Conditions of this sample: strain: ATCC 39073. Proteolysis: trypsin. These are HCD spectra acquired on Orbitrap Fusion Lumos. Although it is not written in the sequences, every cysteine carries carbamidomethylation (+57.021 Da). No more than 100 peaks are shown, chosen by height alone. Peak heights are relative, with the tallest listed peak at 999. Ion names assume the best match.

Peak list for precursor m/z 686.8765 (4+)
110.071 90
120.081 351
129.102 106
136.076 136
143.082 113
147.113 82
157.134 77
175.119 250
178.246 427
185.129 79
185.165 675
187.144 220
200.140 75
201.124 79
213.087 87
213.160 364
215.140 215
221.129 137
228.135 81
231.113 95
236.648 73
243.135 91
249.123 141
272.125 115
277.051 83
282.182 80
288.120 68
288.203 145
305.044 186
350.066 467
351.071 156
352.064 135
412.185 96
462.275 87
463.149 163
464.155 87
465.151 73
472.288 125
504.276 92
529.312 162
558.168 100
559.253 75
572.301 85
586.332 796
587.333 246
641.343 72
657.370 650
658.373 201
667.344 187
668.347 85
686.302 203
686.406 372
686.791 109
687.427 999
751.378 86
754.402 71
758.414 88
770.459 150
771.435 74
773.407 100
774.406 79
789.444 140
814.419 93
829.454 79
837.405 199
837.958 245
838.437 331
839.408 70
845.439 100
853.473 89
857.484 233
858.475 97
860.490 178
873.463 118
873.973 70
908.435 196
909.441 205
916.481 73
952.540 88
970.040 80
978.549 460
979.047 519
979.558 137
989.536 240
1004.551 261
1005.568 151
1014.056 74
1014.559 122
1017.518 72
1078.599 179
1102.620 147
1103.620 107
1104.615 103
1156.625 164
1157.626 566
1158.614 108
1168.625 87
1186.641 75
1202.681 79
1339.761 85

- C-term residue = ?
  Arginine, i.e. R.

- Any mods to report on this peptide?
  The answer is no.

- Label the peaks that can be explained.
  586.332 [y6] | 185.165 [a2] | 657.370 [y7] | 979.047 [y19++ M+1] | 978.549 [y19++] | 213.160 [b2] | 120.081 [imm F] | 1004.551 [y10] | 175.119 [y1] | 587.333 [y6 M+1] | 837.958 [y16++] | 857.484 [y9] | 658.373 [y7 M+1] | 529.312 [y5] | 1005.568 [y20-NH3++] | 770.459 [y8] | 288.203 [y2] | 249.123 [FT internal] | 789.444 [y15++] | 221.129 [FT-CO internal] | 472.288 [y4] | 1014.559 [y20++ M+1] | 873.463 [y17++] | 231.113 [FT-H2O internal] | 110.071 [imm H] | 758.414 [b23+++] | 572.301 [b5-H2O] | 1339.761 [y13] | 228.135 [y4-NH3++] | 282.182 [APL internal] | 970.040 [y19-NH3++] | 201.124 [SL internal] | 829.454 [y16-NH3++] | 185.129 [LA internal] | 1202.681 [y12] | 157.134 [LA-CO internal] | 1014.056 [y20++] | 236.648 [y4++] | 288.120 [TEG internal]

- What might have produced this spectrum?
  LVFTEGAAPLAPHTHVVFSLAGGPSLR
Reliability: secure
Further peaks fit a co-eluting peptide: AAELEADVILMAK (2+, m/z 687.37): 143.082 [b2] | 147.113 [y1] | 272.125 [b3] | 462.275 [y4] | 860.490 [y8] | 989.536 [y9] | 1102.620 [y10]